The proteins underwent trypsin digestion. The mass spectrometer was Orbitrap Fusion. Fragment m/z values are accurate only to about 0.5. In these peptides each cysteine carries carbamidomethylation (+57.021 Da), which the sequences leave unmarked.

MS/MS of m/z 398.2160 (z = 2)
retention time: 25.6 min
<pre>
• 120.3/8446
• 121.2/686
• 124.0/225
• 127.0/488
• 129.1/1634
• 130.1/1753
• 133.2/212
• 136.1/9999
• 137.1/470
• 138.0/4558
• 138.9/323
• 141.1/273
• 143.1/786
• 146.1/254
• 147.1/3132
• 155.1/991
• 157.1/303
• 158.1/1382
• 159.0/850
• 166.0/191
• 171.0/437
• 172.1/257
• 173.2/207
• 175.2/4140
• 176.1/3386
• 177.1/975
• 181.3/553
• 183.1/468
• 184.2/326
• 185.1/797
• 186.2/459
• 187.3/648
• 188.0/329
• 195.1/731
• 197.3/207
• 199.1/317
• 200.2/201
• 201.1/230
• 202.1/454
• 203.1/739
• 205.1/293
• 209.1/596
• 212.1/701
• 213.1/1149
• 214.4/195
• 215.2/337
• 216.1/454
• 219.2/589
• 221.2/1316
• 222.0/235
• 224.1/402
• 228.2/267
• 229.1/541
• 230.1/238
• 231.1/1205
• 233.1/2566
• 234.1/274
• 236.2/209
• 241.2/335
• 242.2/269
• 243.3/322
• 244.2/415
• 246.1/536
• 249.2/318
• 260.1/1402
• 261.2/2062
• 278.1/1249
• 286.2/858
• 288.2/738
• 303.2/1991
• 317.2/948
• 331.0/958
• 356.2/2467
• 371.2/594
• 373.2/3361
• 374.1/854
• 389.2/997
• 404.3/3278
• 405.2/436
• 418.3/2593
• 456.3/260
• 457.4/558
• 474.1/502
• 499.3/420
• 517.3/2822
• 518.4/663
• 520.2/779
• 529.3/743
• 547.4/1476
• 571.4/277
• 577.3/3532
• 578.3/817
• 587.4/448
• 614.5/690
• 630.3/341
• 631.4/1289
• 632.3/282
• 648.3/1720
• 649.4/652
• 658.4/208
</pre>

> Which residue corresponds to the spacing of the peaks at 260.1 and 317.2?
The gap comes to 57.1. The residue that fits is glycine (G), residue mass 57.0.

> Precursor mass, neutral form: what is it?
A neutral mass of 794.417 Da follows from (m/z − 1.00728) × 2.

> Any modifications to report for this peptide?
No, none.

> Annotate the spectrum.
129.1 y1-H2O; 130.1 y1-NH3; 147.1 y1; 221.2 a2; 231.1 b2-H2O; 249.2 b2; 260.1 y2; 317.2 y3; 389.2 p-H2O^2; 418.3 y4; 529.3 y5-H2O; 547.4 y5; 631.4 b6-H2O or y6-NH3; 648.3 y6

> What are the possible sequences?
FTETGIK (high)

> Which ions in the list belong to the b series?
b2.

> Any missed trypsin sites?
No missed sites.

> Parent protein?
FAD-containing monooxygenase EthA (ethA, A0R665), residues 320 to 326.